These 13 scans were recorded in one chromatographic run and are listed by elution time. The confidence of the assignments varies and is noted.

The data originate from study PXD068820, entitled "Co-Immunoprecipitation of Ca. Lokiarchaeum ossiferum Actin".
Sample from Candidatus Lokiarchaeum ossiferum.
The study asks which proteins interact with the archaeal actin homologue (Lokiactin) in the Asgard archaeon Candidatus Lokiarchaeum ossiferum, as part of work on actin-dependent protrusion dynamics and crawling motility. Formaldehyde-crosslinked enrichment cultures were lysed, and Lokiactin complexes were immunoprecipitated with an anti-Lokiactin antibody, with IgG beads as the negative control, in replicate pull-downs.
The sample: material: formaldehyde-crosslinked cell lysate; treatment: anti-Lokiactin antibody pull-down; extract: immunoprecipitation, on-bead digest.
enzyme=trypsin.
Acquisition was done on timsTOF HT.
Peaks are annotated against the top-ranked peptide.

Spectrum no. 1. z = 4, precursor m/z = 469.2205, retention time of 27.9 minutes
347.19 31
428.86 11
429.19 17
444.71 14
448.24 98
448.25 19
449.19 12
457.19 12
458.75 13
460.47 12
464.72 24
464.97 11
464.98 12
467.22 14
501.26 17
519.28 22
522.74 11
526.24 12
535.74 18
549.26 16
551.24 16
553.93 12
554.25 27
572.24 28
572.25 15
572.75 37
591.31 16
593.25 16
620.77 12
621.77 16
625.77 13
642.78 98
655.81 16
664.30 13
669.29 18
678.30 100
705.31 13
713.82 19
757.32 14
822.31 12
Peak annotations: 347.19 is y3, 448.24 is y4, 519.28 is y5, 572.24 is y11++, 553.93 is y16+++, 642.78 is b12++, 678.30 is b13++, 713.82 is b14++, 501.26 is y5-H2O, 757.32 is y15-H2O++, 669.29 is b13-H2O++, 705.31 is b14-NH3++, 464.72 is precursor-H2O++++, 464.97 is precursor-NH3++++
Best match: TLKGETTTEAVDAATAEK and a calcium ion in place of two protons (+37.947 Da), position not fixed by the fragments
Reliability: low

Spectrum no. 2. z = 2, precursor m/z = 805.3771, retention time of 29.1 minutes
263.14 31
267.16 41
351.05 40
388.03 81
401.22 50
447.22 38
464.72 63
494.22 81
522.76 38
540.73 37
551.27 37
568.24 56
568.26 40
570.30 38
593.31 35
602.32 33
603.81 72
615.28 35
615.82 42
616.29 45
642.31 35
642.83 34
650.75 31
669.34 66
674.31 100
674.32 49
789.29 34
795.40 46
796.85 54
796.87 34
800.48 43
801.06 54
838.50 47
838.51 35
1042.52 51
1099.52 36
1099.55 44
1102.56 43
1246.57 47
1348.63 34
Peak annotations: 1042.52 is y9, 1099.55 is y10, 1246.57 is y11, 674.31 is y12++, 263.14 is b2, 568.24 is b5, 1348.63 is b12, 464.72 is y8-NH3++, 615.28 is y11-NH3++, 796.87 is precursor-NH3++
Best match: VYTM(+15.99)GPPQEELSSR
Reliability: low

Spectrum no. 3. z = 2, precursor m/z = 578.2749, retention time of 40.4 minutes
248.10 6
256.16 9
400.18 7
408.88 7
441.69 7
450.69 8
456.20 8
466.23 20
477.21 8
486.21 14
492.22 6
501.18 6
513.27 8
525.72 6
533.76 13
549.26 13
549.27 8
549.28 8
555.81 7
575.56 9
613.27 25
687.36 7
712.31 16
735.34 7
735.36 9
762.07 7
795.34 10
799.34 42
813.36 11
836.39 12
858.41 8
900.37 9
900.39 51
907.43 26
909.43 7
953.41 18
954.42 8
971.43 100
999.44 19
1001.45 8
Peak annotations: 466.23 is y3, 613.27 is y4, 799.34 is y5, 400.18 is y5++, 900.39 is y6, 450.69 is y6++, 971.43 is y7, 256.16 is b3, 549.27 is y4-CH4SO, 735.34 is y5-CH4SO, 836.39 is y6-CH4SO, 441.69 is y6-H2O++, 907.43 is y7-CH4SO, 953.41 is y7-H2O, 477.21 is y7-H2O++, 533.76 is y8-H2O++
Best match: ALATWM(+15.99)TW(+31.99)K
Reliability: high
Matched intensity: 62%
Taxon: Candidatus Lokiarchaeum
Order taken from the database: A1-L2, T7-K9

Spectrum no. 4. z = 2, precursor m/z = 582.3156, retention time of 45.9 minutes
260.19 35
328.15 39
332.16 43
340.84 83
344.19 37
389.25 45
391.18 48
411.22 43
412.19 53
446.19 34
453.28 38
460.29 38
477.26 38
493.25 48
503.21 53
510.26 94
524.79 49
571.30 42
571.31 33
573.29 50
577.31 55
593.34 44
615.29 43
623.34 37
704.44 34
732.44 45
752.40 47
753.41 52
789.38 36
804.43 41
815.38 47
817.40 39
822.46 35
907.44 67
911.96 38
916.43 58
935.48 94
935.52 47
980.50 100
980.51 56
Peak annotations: 593.34 is y5, 935.48 is y8, 524.79 is y9++, 573.29 is precursor-NH3++
Best match: NLDNLMTLTK isolated at M+1
Reliability: moderate

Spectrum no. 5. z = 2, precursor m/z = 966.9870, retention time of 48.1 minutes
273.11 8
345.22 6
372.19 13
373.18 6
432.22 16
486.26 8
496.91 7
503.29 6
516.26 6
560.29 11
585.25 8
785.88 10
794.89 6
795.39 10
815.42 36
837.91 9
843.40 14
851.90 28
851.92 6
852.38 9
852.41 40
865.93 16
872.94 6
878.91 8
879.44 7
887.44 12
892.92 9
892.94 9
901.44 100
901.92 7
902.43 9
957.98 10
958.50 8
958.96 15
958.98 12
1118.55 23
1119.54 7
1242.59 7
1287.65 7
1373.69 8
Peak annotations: 345.22 is y3, 503.29 is y5, 815.42 is y8, 1373.69 is y13, 432.22 is b4, 560.29 is b5, 1118.55 is b10, 794.89 is b15++, 851.90 is b16++, 901.44 is b17++, 486.26 is y5-NH3, 872.94 is y16-NH3++, 785.88 is b15-H2O++, 843.40 is b16-NH3++, 892.92 is b17-NH3++, 957.98 is precursor-H2O++, 372.19 is int. SANV, 795.39 is b15++ 13C, 852.41 is b16++ 13C
Best match: NGFIQSLKDDPSQSANVL
Reliability: high
Matched intensity: 67%
Taxon: Staphylococcus aureus
Order taken from the database: N1-I4, S6-D10, P11-Q13, S14-A15

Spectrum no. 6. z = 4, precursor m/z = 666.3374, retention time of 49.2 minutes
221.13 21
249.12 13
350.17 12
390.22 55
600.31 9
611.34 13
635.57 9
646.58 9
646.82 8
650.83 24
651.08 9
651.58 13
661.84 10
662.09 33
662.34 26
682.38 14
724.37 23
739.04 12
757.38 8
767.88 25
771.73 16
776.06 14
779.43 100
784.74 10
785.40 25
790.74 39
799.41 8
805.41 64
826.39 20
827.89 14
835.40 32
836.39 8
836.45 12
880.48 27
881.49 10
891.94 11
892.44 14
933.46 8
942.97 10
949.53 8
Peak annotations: 611.34 is y5, 682.38 is y6, 779.43 is y7, 390.22 is y7++, 880.48 is y8, 771.73 is y21+++, 805.41 is y22+++, 249.12 is b2, 350.17 is b3, 835.40 is b15++, 891.94 is b16++, 826.39 is b15-H2O++, 933.46 is b17-H2O++, 221.13 is a2, 661.84 is precursor-H2O++++, 662.09 is precursor-NH3++++, 662.34 is precursor-NH3++++ 13C, 892.44 is b16++ 13C
Best match: TFTVTEKPEVIDASELTPAVTTYK with a sodium ion in place of a proton (+21.982 Da); the site is not settled
Reliability: low

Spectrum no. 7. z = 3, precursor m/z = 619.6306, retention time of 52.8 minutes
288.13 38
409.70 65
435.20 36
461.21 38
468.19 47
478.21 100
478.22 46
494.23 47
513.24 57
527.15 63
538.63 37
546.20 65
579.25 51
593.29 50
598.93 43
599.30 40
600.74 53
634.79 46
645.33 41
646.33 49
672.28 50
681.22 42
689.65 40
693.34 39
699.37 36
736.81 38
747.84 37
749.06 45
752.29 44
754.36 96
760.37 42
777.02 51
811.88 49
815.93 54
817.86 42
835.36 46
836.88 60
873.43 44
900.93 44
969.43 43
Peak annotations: 478.21 is y4, 754.36 is y6, 969.43 is y8, 599.30 is b5
Best match: IEINEAFASQYLACER
Reliability: low

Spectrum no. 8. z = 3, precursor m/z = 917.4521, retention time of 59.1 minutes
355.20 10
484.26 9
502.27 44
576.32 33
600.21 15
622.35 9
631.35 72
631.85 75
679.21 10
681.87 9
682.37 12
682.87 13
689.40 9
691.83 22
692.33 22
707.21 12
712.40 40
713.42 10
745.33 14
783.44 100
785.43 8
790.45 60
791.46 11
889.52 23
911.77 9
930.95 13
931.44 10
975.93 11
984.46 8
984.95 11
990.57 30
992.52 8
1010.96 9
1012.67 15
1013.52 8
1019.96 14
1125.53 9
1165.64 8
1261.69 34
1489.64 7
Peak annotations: 576.32 is y5, 689.40 is y6, 790.45 is y7, 889.52 is y8, 990.57 is y9, 1261.69 is y12, 631.35 is y12++, 681.87 is y13++, 984.46 is y18++, 1019.96 is y19++, 355.20 is b4, 502.27 is b5, 712.40 is b7, 783.44 is b8, 1489.64 is b14, 622.35 is y12-H2O++, 975.93 is y18-NH3++, 1010.96 is y19-H2O++, 484.26 is b5-H2O, 911.77 is precursor-NH3+++, 707.21 is int. P(+15.99)C(+57.02)C(+57.02)GDT, 631.85 is y12++ 13C, 682.37 is y13++ 13C, 682.87 is y13++ 13C2, 984.95 is y18++ 13C
Best match: APSVFPLAP(+15.99)C(+57.02)C(+57.02)GDTPSSTVTLGC(+57.02)LVK
Reliability: low

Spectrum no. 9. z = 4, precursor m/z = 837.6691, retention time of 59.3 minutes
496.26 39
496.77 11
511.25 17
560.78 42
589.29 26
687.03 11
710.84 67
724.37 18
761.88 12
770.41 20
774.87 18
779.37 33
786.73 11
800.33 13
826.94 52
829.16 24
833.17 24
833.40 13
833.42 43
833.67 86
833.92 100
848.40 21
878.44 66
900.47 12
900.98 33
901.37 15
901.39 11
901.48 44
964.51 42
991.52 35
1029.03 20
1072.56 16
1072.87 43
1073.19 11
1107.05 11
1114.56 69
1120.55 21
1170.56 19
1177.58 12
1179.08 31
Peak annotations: 991.52 is y9, 496.26 is y9++, 1120.55 is y10, 560.78 is y10++, 710.84 is y13++, 964.51 is b17++, 1029.03 is b18++, 1114.56 is b20++, 1179.08 is b21++, 1170.56 is b21-NH3++, 833.17 is precursor-H2O++++, 833.42 is precursor-NH3++++, 833.67 is precursor-NH3++++ 13C, 833.92 is precursor-NH3++++ 13C2
Best match: LVSKTFKEM(+15.99)GICINAYLEGNEDVQNSSITK
Reliability: low

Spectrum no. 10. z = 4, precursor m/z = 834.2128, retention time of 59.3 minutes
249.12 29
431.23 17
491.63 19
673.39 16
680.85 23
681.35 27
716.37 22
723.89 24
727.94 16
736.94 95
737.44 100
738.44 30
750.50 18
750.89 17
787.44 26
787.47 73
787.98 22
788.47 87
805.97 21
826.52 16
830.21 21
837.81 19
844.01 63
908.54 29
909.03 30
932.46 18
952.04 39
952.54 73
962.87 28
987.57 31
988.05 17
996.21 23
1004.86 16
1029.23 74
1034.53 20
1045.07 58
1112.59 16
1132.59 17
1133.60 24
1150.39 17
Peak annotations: 952.04 is y17++, 987.57 is y18++, 1045.07 is y19++, 1029.23 is y28+++, 249.12 is b2, 1132.59 is b10, 680.85 is b12++, 716.37 is b13++, 431.23 is b4-H2O, 952.54 is y17++ 13C, 1133.60 is b10 13C
Best match: TFTVTEKPEVIDARELTPAVTTYKLVINGK
Reliability: low

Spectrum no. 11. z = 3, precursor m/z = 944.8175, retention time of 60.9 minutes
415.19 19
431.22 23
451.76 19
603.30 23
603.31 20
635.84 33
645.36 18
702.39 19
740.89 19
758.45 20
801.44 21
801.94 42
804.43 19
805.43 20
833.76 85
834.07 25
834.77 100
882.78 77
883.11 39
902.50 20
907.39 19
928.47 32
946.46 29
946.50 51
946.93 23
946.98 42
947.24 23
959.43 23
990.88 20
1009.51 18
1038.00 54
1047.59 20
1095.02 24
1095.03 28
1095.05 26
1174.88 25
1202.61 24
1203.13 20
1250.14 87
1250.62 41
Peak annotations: nothing assigned
Best match: no peptide assigned

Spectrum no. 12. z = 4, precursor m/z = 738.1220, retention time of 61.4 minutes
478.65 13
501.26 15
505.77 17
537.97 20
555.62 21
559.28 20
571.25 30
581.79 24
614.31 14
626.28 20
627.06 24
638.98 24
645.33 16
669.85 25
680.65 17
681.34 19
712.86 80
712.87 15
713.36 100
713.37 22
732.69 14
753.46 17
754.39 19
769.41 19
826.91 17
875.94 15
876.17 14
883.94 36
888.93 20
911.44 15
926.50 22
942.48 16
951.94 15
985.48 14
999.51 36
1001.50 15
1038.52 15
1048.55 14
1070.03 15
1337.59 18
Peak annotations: 1038.52 is y9, 712.86 is y13++, 769.41 is y14++, 826.91 is y15++, 883.94 is y16++, 942.48 is b8, 999.51 is b9, 754.39 is b14-H2O++, 713.36 is y13++ 13C
Best match: EKLEAELEGLANDLSGEIN(+0.98)GNLQHNIK
Reliability: low
Other contenders: EKLEAELEGLANDLSGEINGNLQHN(+0.98)IK, very low; EKLEAELEGLANDLSGEINGN(+0.98)LQHNIK, very low; EKLEAELEGLANDLSGEINGNLQ(+0.98)HNIK, very low
Positional isomers that this scan does not fully resolve.

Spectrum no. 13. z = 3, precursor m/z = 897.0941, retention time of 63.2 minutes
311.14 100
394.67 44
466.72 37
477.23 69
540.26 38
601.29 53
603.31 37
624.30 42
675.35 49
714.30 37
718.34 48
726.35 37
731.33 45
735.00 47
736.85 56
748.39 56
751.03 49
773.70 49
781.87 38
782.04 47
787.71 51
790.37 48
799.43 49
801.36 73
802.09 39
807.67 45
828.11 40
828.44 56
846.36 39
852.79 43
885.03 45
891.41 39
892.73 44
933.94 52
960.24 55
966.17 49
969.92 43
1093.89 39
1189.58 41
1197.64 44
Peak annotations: nothing assigned
Best match: unknown